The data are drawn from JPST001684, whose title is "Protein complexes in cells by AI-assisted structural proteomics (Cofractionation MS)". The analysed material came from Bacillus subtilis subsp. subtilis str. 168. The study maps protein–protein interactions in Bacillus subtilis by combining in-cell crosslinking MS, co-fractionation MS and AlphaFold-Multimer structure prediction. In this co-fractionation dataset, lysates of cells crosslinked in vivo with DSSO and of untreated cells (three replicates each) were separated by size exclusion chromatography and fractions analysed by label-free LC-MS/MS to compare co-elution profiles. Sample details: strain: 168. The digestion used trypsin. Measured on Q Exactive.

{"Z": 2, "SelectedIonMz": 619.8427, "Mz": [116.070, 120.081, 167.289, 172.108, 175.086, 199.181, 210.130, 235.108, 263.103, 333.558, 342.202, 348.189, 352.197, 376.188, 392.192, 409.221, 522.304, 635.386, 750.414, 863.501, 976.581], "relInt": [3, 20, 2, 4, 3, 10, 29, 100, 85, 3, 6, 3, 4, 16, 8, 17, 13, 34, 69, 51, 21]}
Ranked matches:
* DFLIDLIGYR[Methyl]: 90%
Mods: methylation on R10; Formula: C59H91N13O16; Theoretical neutral mass: 1237.6707 Da; Cleavages seen: 7 of 9; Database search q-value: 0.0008; Taxon: Bacillus subtilis; Measured neutral mass: 1237.671 Da
Ion assignments:
120.081	Imm-F
172.108	y1-NH3
235.108	a2
263.103	b2
342.202	LID internal
348.189	a3
352.197	y2
376.188	b3
392.192	y3-NH3
409.221	y3
522.304	y4
635.386	y5
750.414	y6
863.501	y7
976.581	y8